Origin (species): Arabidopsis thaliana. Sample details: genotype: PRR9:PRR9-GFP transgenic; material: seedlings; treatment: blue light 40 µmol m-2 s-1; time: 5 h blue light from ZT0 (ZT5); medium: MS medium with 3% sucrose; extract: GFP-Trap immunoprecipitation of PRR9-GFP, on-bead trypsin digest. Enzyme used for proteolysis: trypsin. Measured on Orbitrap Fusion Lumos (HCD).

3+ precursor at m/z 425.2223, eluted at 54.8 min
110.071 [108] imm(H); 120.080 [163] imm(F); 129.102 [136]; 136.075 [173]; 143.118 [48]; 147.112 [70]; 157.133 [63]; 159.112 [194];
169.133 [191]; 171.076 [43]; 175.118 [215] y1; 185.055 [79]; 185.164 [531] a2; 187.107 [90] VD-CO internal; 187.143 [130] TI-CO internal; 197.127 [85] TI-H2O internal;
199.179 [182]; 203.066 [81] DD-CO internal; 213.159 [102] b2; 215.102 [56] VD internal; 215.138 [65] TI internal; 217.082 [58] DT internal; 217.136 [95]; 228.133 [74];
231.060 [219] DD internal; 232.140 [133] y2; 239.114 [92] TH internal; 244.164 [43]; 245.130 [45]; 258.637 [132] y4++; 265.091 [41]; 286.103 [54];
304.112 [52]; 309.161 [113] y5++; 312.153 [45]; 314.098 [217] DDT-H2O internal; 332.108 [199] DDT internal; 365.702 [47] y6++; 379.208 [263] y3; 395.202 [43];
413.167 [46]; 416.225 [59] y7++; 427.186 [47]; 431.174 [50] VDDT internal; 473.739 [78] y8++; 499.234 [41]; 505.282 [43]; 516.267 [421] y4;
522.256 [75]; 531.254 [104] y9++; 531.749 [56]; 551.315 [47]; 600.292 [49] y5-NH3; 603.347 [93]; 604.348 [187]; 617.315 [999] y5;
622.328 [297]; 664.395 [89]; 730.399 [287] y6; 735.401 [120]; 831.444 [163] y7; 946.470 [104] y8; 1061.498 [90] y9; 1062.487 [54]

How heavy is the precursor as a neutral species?
The calculation (m/z − 1.00728) × 3 returns 1272.645 Da.

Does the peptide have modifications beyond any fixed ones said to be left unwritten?
No.

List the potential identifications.
- IVDDTITHFGR | 99%

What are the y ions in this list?
y1, y2, y3, y4, y5, y6, y7, y8 and y9.

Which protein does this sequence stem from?
11-beta-hydroxysteroid dehydrogenase 1A (HSD1, P0DKC5), residues 115 to 125.

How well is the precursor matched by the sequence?
The deviation from the calculated m/z of 425.2227 is -0.9 ppm.